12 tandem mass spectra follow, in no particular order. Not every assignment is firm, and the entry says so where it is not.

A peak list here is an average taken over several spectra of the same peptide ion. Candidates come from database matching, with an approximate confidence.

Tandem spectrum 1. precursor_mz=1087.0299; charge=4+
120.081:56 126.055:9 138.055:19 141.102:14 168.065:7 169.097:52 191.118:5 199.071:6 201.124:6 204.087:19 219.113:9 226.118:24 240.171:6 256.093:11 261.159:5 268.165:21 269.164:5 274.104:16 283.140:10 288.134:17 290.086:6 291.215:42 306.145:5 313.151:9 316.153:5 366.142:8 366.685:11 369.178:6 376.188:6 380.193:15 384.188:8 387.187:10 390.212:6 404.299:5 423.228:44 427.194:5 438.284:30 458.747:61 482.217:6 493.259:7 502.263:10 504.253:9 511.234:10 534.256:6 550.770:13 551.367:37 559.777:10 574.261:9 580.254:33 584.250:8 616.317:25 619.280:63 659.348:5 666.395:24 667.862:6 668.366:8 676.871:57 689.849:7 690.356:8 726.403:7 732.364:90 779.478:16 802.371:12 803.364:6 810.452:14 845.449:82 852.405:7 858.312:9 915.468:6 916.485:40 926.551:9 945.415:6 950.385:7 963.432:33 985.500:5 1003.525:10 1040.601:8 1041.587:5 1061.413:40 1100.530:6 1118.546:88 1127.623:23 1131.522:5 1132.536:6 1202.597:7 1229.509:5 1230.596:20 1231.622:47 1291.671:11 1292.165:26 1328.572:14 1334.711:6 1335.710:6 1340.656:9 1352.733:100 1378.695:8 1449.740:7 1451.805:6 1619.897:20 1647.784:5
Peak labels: 120.081 imm(F) | 141.102 PA-28 internal | 169.097 PA internal | 191.118 FA-28 internal | 219.113 FA internal | 226.118 QP internal | 256.093 ASD-18 internal | 261.159 IF internal | 268.165 PAV internal | 269.164 PAV internal isotope | 274.104 ASD internal | 283.140 PGQ internal | 288.134 FAS-18 internal | 291.215 y1 | 306.145 FAS internal | 313.151 PQS internal | 316.153 SDI internal | 376.188 DIF internal | 380.193 PPGQ internal | 384.188 PTGQ internal | 387.187 LASD internal | 390.212 b3 | 427.194 PQSN internal | 438.284 y2 | 504.253 b4 | 511.234 PPGQM internal | 551.367 y3 | 574.261 PQSNF internal | 619.280 b5 | 666.395 y4 | 667.862 y10-18^2 | 668.366 y10-17^2 | 676.871 y10^2 | 726.403 y11^2 | 732.364 b6 | 779.478 y5 | 810.452 y13^2 | 845.449 b7 | 916.485 b8 | 926.551 y6 | 985.500 b9-18 | 1003.525 b9 | 1040.601 y7 | 1100.530 b10-18 | 1118.546 b10 | 1127.623 y8 | 1231.622 b11 | 1291.671 y23-98^2 | 1292.165 y23-98^2 isotope | 1334.711 y10-18 | 1335.710 y10-17 | 1340.656 y23^2 | 1352.733 y10 | 1378.695 b12 | 1449.740 b13 | 1451.805 y11 | 1619.897 y13 | 1647.784 b15-18
Peptide call: [iTRAQ4plex]-SSANDLLASDIFASEPPGQMS[Phospho]PTGQPAVPQSNFLDLFK[iTRAQ4plex]
Certainty: 0.75
Next best: [iTRAQ4plex]-SSANDLLASDIFAS[Phospho]EPPGQMSPTGQPAVPQSNFLDLFK[iTRAQ4plex] (0.20); [iTRAQ4plex]-SSANDLLASDIFASEPPGQMSPT[Phospho]GQPAVPQSNFLDLFK[iTRAQ4plex] (0.05)
From protein: Disabled homolog 2 (Dab2, P98078)

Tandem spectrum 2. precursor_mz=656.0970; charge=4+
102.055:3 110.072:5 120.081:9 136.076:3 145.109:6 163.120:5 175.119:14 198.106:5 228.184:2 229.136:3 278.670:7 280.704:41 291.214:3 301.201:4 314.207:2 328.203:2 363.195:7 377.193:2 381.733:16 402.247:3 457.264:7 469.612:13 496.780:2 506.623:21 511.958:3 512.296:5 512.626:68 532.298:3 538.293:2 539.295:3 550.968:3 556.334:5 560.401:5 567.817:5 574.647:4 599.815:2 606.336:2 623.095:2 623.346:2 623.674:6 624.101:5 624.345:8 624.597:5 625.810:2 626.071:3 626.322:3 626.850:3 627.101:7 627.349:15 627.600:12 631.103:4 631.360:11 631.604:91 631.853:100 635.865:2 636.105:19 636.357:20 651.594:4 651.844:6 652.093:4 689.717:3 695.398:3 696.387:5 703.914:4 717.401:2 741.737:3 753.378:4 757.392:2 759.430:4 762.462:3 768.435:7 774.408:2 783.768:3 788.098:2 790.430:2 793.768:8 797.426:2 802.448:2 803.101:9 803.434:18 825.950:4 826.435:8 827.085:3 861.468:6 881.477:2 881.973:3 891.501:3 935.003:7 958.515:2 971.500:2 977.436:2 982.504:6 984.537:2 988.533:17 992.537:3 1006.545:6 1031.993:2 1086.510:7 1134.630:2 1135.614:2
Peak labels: 102.055 imm(E) | 120.081 imm(F) | 145.109 whole tag | 175.119 y1 | 229.136 b3-98^2 | 278.670 b4-98^2 | 280.704 y3^2 | 328.203 b5-98^2 | 377.193 b5^2 | 381.733 y5^2 | 402.247 EK[iTRAQ4plex] internal | 457.264 b3-98 | 469.612 y10^3 | 496.780 y7^2 | 512.626 y11^3 | 532.298 y8^2 | 539.295 y17^4 | 550.968 y12^3 | 556.334 b4-98 | 560.401 y3 | 567.817 y9^2 | 574.647 y13^3 | 623.674 y14^3 | 631.604 parent-98^4 | 631.853 parent-98^4 isotope | 651.594 parent-18^4 | 651.844 parent-17^4 | 652.093 parent-17^4 isotope | 689.717 y16^3 | 703.914 y10^2 | 753.378 b5 | 759.430 y11-18^2 | 762.462 y5 | 768.435 y11^2 | 825.950 y12^2 | 861.468 y13^2 | 881.477 b14-98^2 | 881.973 b14-98^2 isotope | 891.501 y6 | 935.003 y14^2 | 982.504 b16-98^2 | 984.537 y15^2 | 988.533 b8-98 | 1086.510 b8 | 1134.630 y9 | 1135.614 y9 isotope
Peptide call: [iTRAQ4plex]-RS[Phospho]SVVFADEK[iTRAQ4plex]AATESDLK[iTRAQ4plex]R
Certainty: 0.50
Next best: [iTRAQ4plex]-RSS[Phospho]VVFADEK[iTRAQ4plex]AATESDLK[iTRAQ4plex]R (0.45)
From protein: Dedicator of cytokinesis protein 2 (Dock2, Q8C3J5)

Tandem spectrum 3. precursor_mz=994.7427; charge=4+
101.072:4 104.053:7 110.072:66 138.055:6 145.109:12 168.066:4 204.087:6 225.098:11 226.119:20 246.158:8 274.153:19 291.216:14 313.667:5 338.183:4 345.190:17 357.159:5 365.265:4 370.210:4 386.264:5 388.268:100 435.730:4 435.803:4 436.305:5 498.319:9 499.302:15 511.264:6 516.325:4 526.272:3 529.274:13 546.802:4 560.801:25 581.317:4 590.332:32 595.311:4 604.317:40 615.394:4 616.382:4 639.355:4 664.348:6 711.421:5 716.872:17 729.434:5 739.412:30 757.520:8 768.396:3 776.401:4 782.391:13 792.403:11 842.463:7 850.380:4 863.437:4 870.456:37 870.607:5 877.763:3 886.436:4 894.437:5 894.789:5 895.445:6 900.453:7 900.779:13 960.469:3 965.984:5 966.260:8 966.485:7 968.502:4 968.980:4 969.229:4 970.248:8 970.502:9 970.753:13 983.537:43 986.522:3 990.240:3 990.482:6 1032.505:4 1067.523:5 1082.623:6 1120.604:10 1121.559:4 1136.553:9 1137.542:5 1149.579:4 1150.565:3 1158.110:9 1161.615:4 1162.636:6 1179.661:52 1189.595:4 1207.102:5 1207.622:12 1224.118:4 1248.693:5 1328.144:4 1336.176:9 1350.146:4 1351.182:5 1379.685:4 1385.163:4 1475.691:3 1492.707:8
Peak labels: 101.072 imm(Q) | 104.053 imm(M) | 110.072 imm(H) | 145.109 whole tag | 225.098 HS internal | 226.119 PQ internal | 246.158 a1 | 274.153 b1 | 291.216 y1 | 338.183 IHS internal | 345.190 b2 | 357.159 PQM internal | 388.268 y2 | 498.319 y3-18 | 499.302 y3-17 | 511.264 b4-18 | 516.325 y3 | 526.272 PSPLM internal | 529.274 b4 | 560.801 b9^2 | 590.332 y9^2 | 595.311 b10-18^2 | 604.317 b10^2 | 615.394 y4 | 639.355 PSPLMI internal | 664.348 PPQQNV internal | 711.421 a6 | 716.872 b12^2 | 729.434 y5 | 739.412 b6 | 782.391 b13^2 | 842.463 a7 | 870.456 b7 | 886.436 b15-17^2 | 968.502 b16^2 | 970.248 parent-98^4 | 970.502 parent-98^4 isotope | 970.753 parent-98^4 2nd isotope | 983.537 b8 | 990.240 parent-18^4 | 990.482 parent-17^4 | 1032.505 b17^2 | 1067.523 b18-17^2 | 1082.623 y8 | 1120.604 b9 | 1149.579 y18-18^2 | 1158.110 y19-98^2 | 1162.636 y9-17 | 1179.661 y9 | 1189.595 b10-18 | 1207.102 y19^2 | 1207.622 b10 | 1248.693 y10-98 | 1328.144 y21-17^2 | 1336.176 y22-98^2 | 1350.146 b23-98^2 | 1379.685 y23-98^2 | 1385.163 y22^2
Peptide call: [iTRAQ4plex]-EAPSPLMIHSPQMPQFQSLTHQS[Phospho]PPQQNVQPK[iTRAQ4plex]
Certainty: 0.80
Next best: [iTRAQ4plex]-EAPSPLMIHSPQMPQFQS[Phospho]LTHQSPPQQNVQPK[iTRAQ4plex] (0.10); [iTRAQ4plex]-EAPSPLMIHSPQMPQFQSLT[Phospho]HQSPPQQNVQPK[iTRAQ4plex] (0.05)
From protein: Bromodomain-containing protein 4 (Brd4, Q9ESU6)

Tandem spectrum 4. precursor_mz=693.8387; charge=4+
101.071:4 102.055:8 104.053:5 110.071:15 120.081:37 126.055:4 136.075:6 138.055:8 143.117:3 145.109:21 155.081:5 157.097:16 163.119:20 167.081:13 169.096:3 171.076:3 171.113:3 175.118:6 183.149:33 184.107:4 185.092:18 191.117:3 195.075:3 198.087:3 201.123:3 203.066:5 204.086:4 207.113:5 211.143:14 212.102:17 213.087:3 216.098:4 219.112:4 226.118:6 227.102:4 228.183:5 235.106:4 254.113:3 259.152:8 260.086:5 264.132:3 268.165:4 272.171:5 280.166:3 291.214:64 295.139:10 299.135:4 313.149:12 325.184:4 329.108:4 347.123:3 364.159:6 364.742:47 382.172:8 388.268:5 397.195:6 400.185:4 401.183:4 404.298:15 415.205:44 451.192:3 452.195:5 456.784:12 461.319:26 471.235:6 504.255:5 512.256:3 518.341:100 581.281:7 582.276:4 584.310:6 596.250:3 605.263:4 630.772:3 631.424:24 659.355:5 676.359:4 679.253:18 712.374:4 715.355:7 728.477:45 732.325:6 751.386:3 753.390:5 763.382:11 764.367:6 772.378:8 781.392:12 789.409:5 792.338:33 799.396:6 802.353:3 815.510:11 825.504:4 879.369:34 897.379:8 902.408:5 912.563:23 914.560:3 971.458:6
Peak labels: 120.081 imm(F) | 143.117 LG-28 internal | 145.109 whole tag | 157.097 PS-28 internal | 167.081 PS-18 internal | 171.113 LG internal | 183.149 PL-28 internal | 184.107 PN-28 internal | 185.092 PS internal | 191.117 FA-28 internal | 198.087 NT-18 internal | 201.123 SI internal | 203.066 SD internal | 207.113 SF-28 internal | 211.143 PL internal | 212.102 PN internal | 216.098 NT internal | 219.112 FA internal | 235.106 SF internal | 259.152 b1 | 260.086 SDG internal | 268.165 PLG internal | 291.214 y1 | 295.139 PNT-18 internal | 299.135 SPN internal | 313.149 PNT internal | 325.184 PLGG internal | 347.123 SDGS internal | 364.742 y6^2 | 400.185 SPNT internal | 404.298 y2 | 415.205 b3-98 | 456.784 y8^2 | 461.319 y3 | 512.256 b4-98 | 518.341 y4 | 631.424 y5 | 679.253 b5-18 | 712.374 b6-98 | 728.477 y6 | 792.338 b6-18 | 815.510 y7 | 879.369 b7-18 | 897.379 b7 | 912.563 y8
Peptide call: [iTRAQ4plex]-NSS[Phospho]PSISPNTSFASDGSPSPLGGIK[iTRAQ4plex]
Certainty: 0.75
Next best: [iTRAQ4plex]-NS[Phospho]SPSISPNTSFASDGSPSPLGGIK[iTRAQ4plex] (0.20)
From protein: 5'-3' exoribonuclease 2 (Xrn2, Q9DBR1)

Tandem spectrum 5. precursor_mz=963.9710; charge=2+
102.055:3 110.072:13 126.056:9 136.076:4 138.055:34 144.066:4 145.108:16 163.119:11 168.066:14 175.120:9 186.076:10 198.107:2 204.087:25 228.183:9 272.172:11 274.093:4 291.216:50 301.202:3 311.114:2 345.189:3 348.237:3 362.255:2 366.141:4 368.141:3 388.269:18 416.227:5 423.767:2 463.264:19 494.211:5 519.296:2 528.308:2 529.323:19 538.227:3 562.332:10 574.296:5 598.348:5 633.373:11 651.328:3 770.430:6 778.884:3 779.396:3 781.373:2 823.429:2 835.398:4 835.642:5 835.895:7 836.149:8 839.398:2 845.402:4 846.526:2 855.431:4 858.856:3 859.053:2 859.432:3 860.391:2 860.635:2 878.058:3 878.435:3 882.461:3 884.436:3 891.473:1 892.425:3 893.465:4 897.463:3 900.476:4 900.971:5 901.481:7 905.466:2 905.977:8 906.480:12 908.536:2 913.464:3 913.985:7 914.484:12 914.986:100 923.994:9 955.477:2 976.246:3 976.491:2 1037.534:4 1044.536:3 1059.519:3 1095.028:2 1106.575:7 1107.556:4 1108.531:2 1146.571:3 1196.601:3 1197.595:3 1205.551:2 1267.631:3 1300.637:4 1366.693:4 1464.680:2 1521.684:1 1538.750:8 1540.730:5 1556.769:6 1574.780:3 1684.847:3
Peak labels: 110.072 imm(H) | 145.108 whole tag | 291.216 y1 | 463.264 y3 | 529.323 b3 | 562.332 y4 | 598.348 b4-98 | 633.373 y5 | 770.430 y6 | 914.986 parent-98^2 | 1196.601 b9-98 | 1197.595 b9-98 isotope | 1267.631 b10-98 | 1300.637 y11-98 | 1366.693 b11-98 | 1464.680 b11 | 1521.684 b12 | 1538.750 b13-98
Peptide call: [iTRAQ4plex]-RLDS[Phospho]STC[Carbamidomethyl]LHAVGDK[iTRAQ4plex]
Certainty: 0.60
Next best: [iTRAQ4plex]-RLDSS[Phospho]TC[Carbamidomethyl]LHAVGDK[iTRAQ4plex] (0.25); [iTRAQ4plex]-RLDSST[Phospho]C[Carbamidomethyl]LHAVGDK[iTRAQ4plex] (0.15)
From protein: Glutamine--fructose-6-phosphate aminotransferase [isomerizing] 2 (Gfpt2, Q9Z2Z9)

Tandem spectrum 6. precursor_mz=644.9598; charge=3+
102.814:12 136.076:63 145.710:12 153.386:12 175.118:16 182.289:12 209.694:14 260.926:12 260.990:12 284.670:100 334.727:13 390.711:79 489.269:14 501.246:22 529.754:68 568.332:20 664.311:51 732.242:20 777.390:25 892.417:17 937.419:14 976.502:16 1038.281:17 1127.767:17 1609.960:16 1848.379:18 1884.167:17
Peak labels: 136.076 imm(Y) | 175.118 y1 | 284.670 b4-98^2 | 390.711 b6-98^2 | 501.246 y3 | 529.754 b8-98^2 | 568.332 b4-98 | 664.311 y4 | 777.390 y5 | 892.417 y6
Peptide call: [iTRAQ4plex]-RTPS[Phospho]PDYDLYYYR
Certainty: 0.90
Next best: [iTRAQ4plex]-RT[Phospho]PSPDYDLYYYR (0.05)
PTMs: an iTRAQ 4-plex tag on the N-terminus and phosphorylation on S4 | Monoisotopic mass: 1931.8577 Da | From protein: Titin (Ttn, A2ASS6)

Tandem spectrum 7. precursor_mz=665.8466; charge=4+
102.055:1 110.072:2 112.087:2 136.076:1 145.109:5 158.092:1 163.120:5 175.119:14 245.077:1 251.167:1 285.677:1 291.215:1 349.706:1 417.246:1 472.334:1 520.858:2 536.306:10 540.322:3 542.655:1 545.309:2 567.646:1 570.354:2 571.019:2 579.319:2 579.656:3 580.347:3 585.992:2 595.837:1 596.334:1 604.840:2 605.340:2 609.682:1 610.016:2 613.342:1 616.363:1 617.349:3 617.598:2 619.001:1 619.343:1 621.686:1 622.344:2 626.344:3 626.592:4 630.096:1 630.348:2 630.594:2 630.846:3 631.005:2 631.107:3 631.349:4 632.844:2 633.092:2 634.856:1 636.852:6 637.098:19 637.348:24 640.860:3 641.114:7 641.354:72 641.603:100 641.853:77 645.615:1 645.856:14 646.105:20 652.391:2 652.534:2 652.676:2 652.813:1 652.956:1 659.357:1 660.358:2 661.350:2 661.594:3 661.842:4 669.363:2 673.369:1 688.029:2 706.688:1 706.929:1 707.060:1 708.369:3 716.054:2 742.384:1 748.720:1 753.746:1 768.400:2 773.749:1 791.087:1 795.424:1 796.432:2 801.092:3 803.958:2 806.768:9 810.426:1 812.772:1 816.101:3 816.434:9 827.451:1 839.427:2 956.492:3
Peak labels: 102.055 imm(E) | 112.087 imm(R-17) | 136.076 imm(Y) | 145.109 whole tag | 158.092 y1-17 | 175.119 y1 | 251.167 b3^2 | 285.677 b4-98^2 | 349.706 b5-98^2 | 417.246 y3 | 536.306 y11^3 | 540.322 y7^2 | 545.309 y4 | 570.354 b4-98 | 579.319 y12^3 | 579.656 y12^3 isotope | 595.837 y8-18^2 | 596.334 y8-17^2 | 604.840 y8^2 | 605.340 y8^2 isotope | 613.342 b9-98^2 | 622.344 y13^3 | 641.354 parent-98^4 | 641.603 parent-98^4 isotope | 641.853 parent-98^4 2nd isotope | 660.358 y9-18^2 | 661.350 parent-18^4 | 661.594 parent-17^4 | 661.842 parent-17^4 isotope | 669.363 y9^2 | 708.369 y5 | 742.384 b11-98^2 | 748.720 b15^3 | 803.958 y11^2 | 827.451 b6-98 | 956.492 b7-98
Peptide call: [iTRAQ4plex]-VTRS[Phospho]QEELREEK[iTRAQ4plex]VYQLER
Certainty: 0.80
Next best: [iTRAQ4plex]-VT[Phospho]RSQEELREEK[iTRAQ4plex]VYQLER (0.15)
From protein: Afadin (Afdn, Q9QZQ1)

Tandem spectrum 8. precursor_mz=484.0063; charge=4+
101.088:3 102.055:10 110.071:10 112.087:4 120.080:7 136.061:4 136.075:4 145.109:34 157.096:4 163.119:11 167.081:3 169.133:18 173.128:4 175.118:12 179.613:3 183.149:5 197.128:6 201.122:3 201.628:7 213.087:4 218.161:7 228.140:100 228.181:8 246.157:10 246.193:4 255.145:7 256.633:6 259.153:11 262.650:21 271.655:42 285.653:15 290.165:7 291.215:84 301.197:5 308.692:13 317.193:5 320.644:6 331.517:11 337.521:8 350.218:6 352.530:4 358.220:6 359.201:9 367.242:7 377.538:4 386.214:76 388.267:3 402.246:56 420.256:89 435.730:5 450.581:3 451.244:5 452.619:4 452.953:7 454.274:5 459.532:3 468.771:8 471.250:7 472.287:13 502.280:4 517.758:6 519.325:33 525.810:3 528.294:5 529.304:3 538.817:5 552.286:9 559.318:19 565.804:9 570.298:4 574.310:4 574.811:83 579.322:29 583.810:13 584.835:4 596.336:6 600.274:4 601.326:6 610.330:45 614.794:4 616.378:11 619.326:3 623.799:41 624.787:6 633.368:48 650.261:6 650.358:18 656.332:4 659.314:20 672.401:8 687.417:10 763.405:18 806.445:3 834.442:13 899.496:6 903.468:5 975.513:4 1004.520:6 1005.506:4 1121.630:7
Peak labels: 102.055 imm(E) | 112.087 imm(R-17) | 145.109 whole tag | 169.133 PV-28 internal | 197.128 PV internal | 201.628 y2-18^2 | 213.087 PD internal | 218.161 a1 | 246.157 b1 | 291.215 y1 | 308.692 y4^2 | 317.193 b2 | 352.530 y8^3 | 367.242 PLR internal | 386.214 b3-98 | 402.246 y2-18 | 420.256 y2 | 454.274 SPLR internal | 468.771 b8-98^2 | 517.758 b8^2 | 519.325 y3 | 528.294 y8^2 | 570.298 b5-98 | 574.811 b10-98^2 | 579.322 PLRPD internal | 584.835 y9^2 | 610.330 b11-98^2 | 614.794 b10-18^2 | 616.378 y4 | 623.799 b10^2 | 633.368 y10^2 | 650.261 b5-18 | 650.358 PLRPDA internal | 659.314 b11^2 | 687.417 y5 | 899.496 y7
Peptide call: [iTRAQ4plex]-TAS[Phospho]PSPLRPDAPVEK[iTRAQ4plex]
Certainty: 0.95
Next best: n/a
PTMs: an iTRAQ 4-plex tag on the N-terminus, phosphorylation on S3 and an iTRAQ 4-plex tag on K15 | Monoisotopic mass: 1931.9961 Da | From protein: Chromodomain-helicase-DNA-binding protein 8 (Chd8, Q09XV5)

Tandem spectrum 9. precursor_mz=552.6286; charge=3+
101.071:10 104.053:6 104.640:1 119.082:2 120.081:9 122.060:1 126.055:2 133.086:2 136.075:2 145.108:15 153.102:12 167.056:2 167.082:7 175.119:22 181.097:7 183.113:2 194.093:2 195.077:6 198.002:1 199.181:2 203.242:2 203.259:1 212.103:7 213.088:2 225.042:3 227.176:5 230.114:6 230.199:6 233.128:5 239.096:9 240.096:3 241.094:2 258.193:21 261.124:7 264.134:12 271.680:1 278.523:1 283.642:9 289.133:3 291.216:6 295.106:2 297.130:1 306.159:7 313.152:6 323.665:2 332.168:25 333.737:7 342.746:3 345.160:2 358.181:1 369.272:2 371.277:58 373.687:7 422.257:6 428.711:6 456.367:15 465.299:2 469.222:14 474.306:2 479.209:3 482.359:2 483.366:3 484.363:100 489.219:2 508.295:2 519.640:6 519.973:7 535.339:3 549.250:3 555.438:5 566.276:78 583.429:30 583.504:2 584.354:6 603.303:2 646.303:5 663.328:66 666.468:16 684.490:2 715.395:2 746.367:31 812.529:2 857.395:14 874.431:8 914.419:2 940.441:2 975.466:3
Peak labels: 101.071 imm(Q) | 104.053 imm(M) | 136.075 imm(Y) | 145.108 whole tag | 175.119 y1 | 199.181 LI-28 internal | 212.103 TQ-18 internal | 227.176 LI internal | 230.114 TQ internal | 230.199 a1 | 233.128 PY-28 internal | 258.193 b1 | 261.124 PY internal | 283.642 y4^2 | 289.133 y2-17 | 295.106 YM internal | 306.159 y2 | 332.168 y5^2 | 358.181 PPY internal | 371.277 b2 | 373.687 y6-98^2 | 456.367 a3 | 469.222 y3 | 484.363 b3 | 489.219 PPYM internal | 519.973 parent-98^3 | 549.250 y4-17 | 555.438 a4 | 566.276 y4 | 583.429 b4 | 646.303 y5-17 | 663.328 y5 | 666.468 b5-18 | 746.367 y6-98 | 812.529 b6 | 874.431 y7-98 | 975.466 y8-98
Peptide call: [iTRAQ4plex]-ILIVTQT[Phospho]PPYMR
Certainty: 0.99
Next best: n/a
PTMs: an iTRAQ 4-plex tag on the N-terminus and phosphorylation on T7 | Monoisotopic mass: 1654.8640 Da | From protein: La-related protein 1 (Larp1, Q6ZQ58)

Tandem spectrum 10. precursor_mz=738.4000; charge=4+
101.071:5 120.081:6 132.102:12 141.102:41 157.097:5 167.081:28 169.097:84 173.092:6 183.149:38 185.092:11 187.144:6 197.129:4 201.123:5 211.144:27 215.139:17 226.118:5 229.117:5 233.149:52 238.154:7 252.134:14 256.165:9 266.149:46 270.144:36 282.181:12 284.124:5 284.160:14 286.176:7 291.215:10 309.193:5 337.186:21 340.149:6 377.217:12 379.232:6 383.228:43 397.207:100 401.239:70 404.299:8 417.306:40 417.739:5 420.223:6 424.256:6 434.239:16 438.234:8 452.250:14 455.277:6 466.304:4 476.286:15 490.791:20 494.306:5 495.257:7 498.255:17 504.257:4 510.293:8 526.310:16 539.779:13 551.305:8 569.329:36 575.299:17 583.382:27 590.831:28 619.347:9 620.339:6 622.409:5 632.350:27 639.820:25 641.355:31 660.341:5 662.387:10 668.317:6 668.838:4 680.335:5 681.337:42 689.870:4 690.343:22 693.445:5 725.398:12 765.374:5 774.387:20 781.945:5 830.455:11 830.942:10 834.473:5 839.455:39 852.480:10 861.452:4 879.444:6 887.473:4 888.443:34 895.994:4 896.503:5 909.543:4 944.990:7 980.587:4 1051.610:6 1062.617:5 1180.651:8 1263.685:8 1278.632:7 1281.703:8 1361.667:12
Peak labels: 101.071 imm(Q) | 132.102 y1 | 141.102 PA-28 internal | 157.097 PS-28 internal | 167.081 PS-18 internal | 169.097 PA internal | 173.092 AT internal | 183.149 LP-28 internal | 185.092 PS internal | 197.129 VP internal | 201.123 LD-28 internal | 211.144 LP internal | 215.139 y2-18 | 229.117 LD internal | 233.149 y2 | 252.134 TPA-18 internal | 266.149 PAP internal | 270.144 TPA internal | 282.181 PAL internal | 284.160 PSV internal | 286.176 y3-18 | 337.186 PAPA internal | 383.228 y4-18 | 397.207 PALD internal | 401.239 y4 | 417.306 b1 | 438.234 PAPAT internal | 452.250 PSVPA internal | 455.277 b6-98^2 | 490.791 b7-98^2 | 495.257 b6-18^2 | 504.257 b6^2 | 510.293 PALDL internal | 526.310 b8-98^2 | 539.779 b7^2 | 569.329 y6 | 575.299 b8^2 | 583.382 b3-98 | 590.831 b9-98^2 | 639.820 b9^2 | 641.355 b10-98^2 | 690.343 b10^2 | 725.398 b12-98^2 | 774.387 b12^2 | 781.945 b13-98^2 | 834.473 y9-18 | 839.455 b14-98^2 | 852.480 y9 | 861.452 b5-18 | 888.443 b14^2 | 895.994 b15-98^2 | 896.503 b15-98^2 isotope | 909.543 b6-98 | 944.990 b15^2 | 1051.610 b8-98 | 1062.617 y11 | 1180.651 b9-98 | 1278.632 b9 | 1281.703 b10-98 | 1361.667 b10-18
Peptide call: [iTRAQ4plex]-K[iTRAQ4plex]PS[Phospho]PTQAAETPALDLPLPSVPAPATL
Certainty: 0.98
Next best: n/a
PTMs: an iTRAQ 4-plex tag on the N-terminus, an iTRAQ 4-plex tag on K1 and phosphorylation on S3 | Monoisotopic mass: 2949.5708 Da | From protein: Negative elongation factor B (Nelfb, Q8C4Y3)

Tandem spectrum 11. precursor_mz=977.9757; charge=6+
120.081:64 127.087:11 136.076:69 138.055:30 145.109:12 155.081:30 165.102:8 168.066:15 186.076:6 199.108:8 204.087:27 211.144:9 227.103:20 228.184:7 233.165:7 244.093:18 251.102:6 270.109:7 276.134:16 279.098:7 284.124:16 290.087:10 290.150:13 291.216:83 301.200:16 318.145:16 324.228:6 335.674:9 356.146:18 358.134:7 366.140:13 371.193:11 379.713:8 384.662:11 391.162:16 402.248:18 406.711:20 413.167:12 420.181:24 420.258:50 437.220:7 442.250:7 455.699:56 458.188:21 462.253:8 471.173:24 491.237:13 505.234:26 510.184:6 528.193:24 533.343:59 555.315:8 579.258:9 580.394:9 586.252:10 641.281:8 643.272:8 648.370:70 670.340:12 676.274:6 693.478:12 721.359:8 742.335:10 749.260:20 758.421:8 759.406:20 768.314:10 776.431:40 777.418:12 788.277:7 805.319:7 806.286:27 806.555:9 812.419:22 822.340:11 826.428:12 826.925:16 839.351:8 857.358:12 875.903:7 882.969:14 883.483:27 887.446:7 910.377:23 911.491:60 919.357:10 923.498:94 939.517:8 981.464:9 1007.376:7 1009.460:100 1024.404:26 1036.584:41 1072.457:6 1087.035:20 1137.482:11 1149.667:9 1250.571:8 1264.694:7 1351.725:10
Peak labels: 120.081 imm(F) | 136.076 imm(Y) | 145.109 whole tag | 270.109 DPG internal | 284.124 GPE internal | 291.216 y1 | 318.145 PGY internal | 324.228 PLI internal | 356.146 PEE internal | 358.134 NNE internal | 379.713 y5-18^2 | 391.162 FQD internal | 402.248 y2-18 | 413.167 GPEE internal | 420.258 y2 | 462.253 y6^2 | 471.173 PEED internal | 533.343 y3 | 579.258 PGYFN internal | 580.394 PK[iTRAQ4plex]PL internal | 648.370 y4 | 693.478 PK[iTRAQ4plex]PLI internal | 749.260 PEEDYD internal | 758.421 y5-18 | 759.406 y5-17 | 776.431 y5 | 806.555 PK[iTRAQ4plex]PLII internal | 826.428 b15-98^2 | 826.925 b15-98^2 isotope | 923.498 y6 | 1036.584 y7 | 1087.035 y17^2 | 1149.667 y8 | 1264.694 y9 | 1351.725 y10
Peptide call: [iTRAQ4plex]-QGS[Phospho]DAAVHPLNHQGIDQSPK[iTRAQ4plex]PLIIGPEEDYDPGYFNNESDIIFQDLEK[iTRAQ4plex]
Certainty: 0.70
Next best: [iTRAQ4plex]-QGSDAAVHPLNHQGIDQS[Phospho]PK[iTRAQ4plex]PLIIGPEEDYDPGYFNNESDIIFQDLEK[iTRAQ4plex] (0.10); [iTRAQ4plex]-QGSDAAVHPLNHQGIDQSPK[iTRAQ4plex]PLIIGPEEDY[Phospho]DPGYFNNESDIIFQDLEK[iTRAQ4plex] (0.05)

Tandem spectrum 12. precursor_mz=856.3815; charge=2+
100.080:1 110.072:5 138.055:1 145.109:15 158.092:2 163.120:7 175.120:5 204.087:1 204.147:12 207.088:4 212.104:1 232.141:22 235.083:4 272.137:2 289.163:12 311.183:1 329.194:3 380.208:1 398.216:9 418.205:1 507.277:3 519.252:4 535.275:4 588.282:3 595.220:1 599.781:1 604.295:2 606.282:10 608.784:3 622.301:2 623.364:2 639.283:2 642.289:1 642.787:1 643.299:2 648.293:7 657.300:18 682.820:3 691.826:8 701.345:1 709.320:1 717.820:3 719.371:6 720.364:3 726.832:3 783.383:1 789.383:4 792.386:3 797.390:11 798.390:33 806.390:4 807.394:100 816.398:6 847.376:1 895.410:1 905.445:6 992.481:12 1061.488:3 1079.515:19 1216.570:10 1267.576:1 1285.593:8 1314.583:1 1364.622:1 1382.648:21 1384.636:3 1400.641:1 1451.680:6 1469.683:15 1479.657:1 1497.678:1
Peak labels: 110.072 imm(H) | 145.109 whole tag | 158.092 y1-17 | 175.120 y1 | 204.147 a1 | 232.141 b1 | 272.137 y3-17 | 289.163 y3 | 311.183 b2-18 | 329.194 b2 | 398.216 b3-98 | 418.205 y4 | 519.252 y5 | 535.275 b4-98 | 599.781 y11-18^2 | 606.282 y6 | 608.784 y11^2 | 622.301 b5-98 | 643.299 y12-98^2 | 691.826 b12-98^2 | 719.371 y7 | 720.364 y7 isotope | 807.394 parent-98^2 | 847.376 parent-18^2 | 895.410 b7-98 | 905.445 y8 | 992.481 y9 | 1079.515 y10 | 1216.570 y11 | 1285.593 y12-98 | 1382.648 b12-98
Peptide call: [iTRAQ4plex]-SPS[Phospho]HSSWLSTEGGR
Certainty: 0.98
Next best: n/a
PTMs: an iTRAQ 4-plex tag on the N-terminus and phosphorylation on S3 | Monoisotopic mass: 1710.7485 Da | From protein: Rab11 family-interacting protein 5 (Rab11fip5, Q8R361)

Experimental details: Source species: Mus musculus. Fragmented by HCD.